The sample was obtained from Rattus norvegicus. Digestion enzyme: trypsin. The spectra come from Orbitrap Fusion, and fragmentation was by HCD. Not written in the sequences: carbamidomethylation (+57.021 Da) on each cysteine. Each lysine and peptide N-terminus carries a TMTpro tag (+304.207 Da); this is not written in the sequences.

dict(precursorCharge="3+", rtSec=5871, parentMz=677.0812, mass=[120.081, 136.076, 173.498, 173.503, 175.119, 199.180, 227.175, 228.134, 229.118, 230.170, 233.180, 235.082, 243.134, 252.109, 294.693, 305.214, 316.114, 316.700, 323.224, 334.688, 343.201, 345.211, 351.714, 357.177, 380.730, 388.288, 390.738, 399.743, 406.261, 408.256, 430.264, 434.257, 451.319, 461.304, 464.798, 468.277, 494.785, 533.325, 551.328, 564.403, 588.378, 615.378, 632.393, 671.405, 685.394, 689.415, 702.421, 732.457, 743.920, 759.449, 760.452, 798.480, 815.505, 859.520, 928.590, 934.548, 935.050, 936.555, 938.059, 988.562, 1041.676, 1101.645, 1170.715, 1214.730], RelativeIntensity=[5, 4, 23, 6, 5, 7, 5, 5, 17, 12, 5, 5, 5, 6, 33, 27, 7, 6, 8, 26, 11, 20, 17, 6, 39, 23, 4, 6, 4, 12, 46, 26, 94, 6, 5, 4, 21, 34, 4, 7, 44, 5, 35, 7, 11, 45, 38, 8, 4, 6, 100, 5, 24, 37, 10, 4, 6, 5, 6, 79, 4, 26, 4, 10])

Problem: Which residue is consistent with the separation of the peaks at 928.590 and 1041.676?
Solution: The spacing comes out at 113.086. That corresponds to leucine or isoleucine (L/I), residue mass 113.084.

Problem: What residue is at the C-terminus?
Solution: Lysine (K).

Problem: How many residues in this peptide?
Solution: Residue count: 13.

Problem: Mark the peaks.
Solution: y(1)+ +K = 451.319, y(2)+ +H = 588.378, y(2)++ = 294.693, y(3)+ +N = 702.421, y(3)++ = 351.714, y(4)+ +L = 815.505, y(4)++ = 408.256, y(5)+ +L = 928.590, y(5)++ = 464.798, y(6)+ +L = 1041.676, y(7)+ +E = 1170.715, b(1)+ +E = 434.257, b(2)+ +V = 533.325, b(3)+ +V = 632.393, b(4)+ +G = 689.415, b(5)+ +A = 760.452, b(6)+ +V = 859.520, b(7)+ +E = 988.562, b(8)+ +L = 1101.645, b(9)+ +L = 1214.730, y(3)-NH3+ = 685.394, y(3)-NH3++ = 343.201, y(4)-NH3++ = 399.743, a(1)+ = 406.261, a(5)+ = 732.457, precursor-NH3+++ = 671.405, int. LL-CO = 199.180, int. LL = 227.175, int. LN = 228.134, int. VE = 229.118, int. EL = 243.134, int. NH = 252.109, int. GAVE = 357.177, tag ion = 305.214

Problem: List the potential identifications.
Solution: EVVGAVELLLNHK
Estimated confidence: 0.99

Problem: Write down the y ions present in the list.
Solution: y1, y2, y3, y4, y5, y6 and y7.

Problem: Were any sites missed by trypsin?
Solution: Missed cleavages: none.